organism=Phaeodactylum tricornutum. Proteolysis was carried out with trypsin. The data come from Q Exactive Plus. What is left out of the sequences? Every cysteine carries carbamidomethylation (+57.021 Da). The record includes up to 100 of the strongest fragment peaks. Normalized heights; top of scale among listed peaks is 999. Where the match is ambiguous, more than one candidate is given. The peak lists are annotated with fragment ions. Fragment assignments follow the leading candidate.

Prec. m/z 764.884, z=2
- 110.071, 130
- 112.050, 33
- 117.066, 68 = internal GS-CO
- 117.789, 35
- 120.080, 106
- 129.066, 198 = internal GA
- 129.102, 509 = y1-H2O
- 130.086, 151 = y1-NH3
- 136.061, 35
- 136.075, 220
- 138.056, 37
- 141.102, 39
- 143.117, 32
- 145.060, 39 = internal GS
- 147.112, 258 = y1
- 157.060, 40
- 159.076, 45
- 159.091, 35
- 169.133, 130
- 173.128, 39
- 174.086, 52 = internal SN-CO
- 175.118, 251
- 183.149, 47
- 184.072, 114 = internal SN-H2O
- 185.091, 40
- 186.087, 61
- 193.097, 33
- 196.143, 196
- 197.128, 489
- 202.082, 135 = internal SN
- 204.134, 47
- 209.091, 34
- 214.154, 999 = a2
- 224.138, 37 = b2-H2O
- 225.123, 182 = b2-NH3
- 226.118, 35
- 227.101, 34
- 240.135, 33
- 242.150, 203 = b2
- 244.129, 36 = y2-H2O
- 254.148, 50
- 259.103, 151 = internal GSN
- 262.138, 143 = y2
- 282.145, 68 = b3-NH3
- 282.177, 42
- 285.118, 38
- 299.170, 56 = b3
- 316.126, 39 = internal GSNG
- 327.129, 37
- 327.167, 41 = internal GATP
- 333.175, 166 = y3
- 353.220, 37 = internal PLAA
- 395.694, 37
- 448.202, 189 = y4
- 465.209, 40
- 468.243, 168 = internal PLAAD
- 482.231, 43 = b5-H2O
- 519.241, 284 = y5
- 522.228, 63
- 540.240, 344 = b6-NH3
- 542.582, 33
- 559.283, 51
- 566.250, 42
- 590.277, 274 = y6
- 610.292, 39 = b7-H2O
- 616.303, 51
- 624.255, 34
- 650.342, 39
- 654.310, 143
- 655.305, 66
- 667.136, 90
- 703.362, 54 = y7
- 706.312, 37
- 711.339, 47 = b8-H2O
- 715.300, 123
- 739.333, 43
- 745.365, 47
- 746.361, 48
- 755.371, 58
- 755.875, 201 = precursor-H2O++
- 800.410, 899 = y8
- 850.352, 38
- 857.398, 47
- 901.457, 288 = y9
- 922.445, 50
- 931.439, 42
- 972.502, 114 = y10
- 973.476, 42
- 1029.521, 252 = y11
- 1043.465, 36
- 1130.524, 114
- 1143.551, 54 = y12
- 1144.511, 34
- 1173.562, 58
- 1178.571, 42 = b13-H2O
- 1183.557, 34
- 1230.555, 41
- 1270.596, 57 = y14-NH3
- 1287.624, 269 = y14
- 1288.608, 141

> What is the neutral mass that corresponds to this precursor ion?
(m/z − 1.00728) × 2 = 1527.753 Da.

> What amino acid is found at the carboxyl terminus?
K, lysine.

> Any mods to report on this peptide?
The answer is no.

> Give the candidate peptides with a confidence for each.
QIGSNGATPLAADADK - firm, 99%

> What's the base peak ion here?
What appears at m/z 214.154 is a2, namely the first 2 residues (QI), charge 1+, minus CO.

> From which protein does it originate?
Uncharacterized protein (PTTT1_LOCUS16745, A0A8J9SJL1), residues 152 to 167.

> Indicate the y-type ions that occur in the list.
y1, y2, y3, y4, y5, y6, y7, y8, y9, y10, y11, y12 and y14.

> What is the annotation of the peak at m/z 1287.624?
Ion y14 is the peak at m/z 1287.624: the last 14 residues (GSNGATPLAADADK), charge 1+.